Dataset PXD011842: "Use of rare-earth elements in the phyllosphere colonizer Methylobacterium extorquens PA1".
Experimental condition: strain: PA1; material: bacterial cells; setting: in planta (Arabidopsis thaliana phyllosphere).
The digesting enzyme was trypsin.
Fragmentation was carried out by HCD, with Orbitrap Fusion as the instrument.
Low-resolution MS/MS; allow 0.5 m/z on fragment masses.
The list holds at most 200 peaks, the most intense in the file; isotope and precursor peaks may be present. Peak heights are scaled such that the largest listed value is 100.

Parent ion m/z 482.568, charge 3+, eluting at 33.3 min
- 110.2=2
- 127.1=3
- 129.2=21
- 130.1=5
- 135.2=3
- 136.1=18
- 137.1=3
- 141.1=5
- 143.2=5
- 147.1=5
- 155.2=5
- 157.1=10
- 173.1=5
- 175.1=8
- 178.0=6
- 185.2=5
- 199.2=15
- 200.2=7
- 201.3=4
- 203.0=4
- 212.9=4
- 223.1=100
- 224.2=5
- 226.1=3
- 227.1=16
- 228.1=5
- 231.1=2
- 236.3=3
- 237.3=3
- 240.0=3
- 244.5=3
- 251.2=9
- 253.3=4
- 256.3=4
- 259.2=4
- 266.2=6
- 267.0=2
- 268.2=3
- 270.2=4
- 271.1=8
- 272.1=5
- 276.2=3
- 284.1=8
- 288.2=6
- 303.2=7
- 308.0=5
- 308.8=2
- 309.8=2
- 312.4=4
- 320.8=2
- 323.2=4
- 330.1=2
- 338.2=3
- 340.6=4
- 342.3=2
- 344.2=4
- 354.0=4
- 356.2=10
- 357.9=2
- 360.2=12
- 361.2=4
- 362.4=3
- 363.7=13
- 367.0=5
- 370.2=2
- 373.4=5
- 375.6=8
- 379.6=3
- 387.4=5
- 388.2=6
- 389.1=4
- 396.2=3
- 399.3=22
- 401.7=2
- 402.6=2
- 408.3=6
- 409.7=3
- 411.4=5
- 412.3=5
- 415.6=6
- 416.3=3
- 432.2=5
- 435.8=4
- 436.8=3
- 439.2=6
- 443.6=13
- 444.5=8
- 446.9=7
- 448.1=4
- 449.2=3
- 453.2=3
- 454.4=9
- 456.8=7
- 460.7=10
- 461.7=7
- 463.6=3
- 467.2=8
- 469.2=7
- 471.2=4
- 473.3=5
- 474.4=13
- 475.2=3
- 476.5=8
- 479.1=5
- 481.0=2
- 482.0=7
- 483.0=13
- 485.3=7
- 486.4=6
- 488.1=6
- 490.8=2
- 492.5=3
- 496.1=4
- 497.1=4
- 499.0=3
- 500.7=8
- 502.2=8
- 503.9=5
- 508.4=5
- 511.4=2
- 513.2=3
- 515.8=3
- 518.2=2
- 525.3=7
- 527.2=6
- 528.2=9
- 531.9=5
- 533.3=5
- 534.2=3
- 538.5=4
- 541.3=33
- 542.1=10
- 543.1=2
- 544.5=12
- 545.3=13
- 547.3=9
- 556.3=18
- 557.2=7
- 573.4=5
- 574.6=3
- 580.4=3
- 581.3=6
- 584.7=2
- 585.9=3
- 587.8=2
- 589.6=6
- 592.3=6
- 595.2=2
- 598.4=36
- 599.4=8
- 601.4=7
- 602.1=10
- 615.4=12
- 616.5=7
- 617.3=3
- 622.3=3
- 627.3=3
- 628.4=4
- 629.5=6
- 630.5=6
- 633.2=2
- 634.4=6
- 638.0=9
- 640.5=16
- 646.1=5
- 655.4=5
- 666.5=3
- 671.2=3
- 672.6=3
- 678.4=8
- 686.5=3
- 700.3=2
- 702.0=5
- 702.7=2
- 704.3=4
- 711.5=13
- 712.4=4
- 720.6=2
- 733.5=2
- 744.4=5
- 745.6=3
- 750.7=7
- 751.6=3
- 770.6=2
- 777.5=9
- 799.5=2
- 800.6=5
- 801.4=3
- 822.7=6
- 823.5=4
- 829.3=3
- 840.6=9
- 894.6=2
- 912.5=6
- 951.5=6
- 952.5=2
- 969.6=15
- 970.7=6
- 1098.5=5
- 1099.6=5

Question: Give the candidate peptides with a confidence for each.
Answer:
1) SYPEEEAVSGIHK: high, 99%

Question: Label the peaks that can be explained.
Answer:
m/z 284.1: y(2)+
m/z 199.2: y(3)++
m/z 454.4: y(4)+
m/z 541.3: y(5)+
m/z 640.5: y(6)+
m/z 711.5: y(7)+
m/z 356.2: y(7)++
m/z 840.6: y(8)+
m/z 969.6: y(9)+
m/z 598.4: y(11)++
m/z 251.2: b(2)+
m/z 129.2: y(1)-H2O+
m/z 223.1: a(2)+
m/z 136.1: imm. Y
m/z 542.1: y(5)+ isotope
m/z 712.4: y(7)+ isotope
m/z 970.7: y(9)+ isotope

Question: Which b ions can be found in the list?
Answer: b2.

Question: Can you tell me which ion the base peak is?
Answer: The ion observed at m/z 223.1 is a(2)+. It represents the first 2 residues (SY), charge 1+, minus CO.

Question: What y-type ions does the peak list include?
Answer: y2, y3, y4, y5, y6, y7, y8, y9 and y11.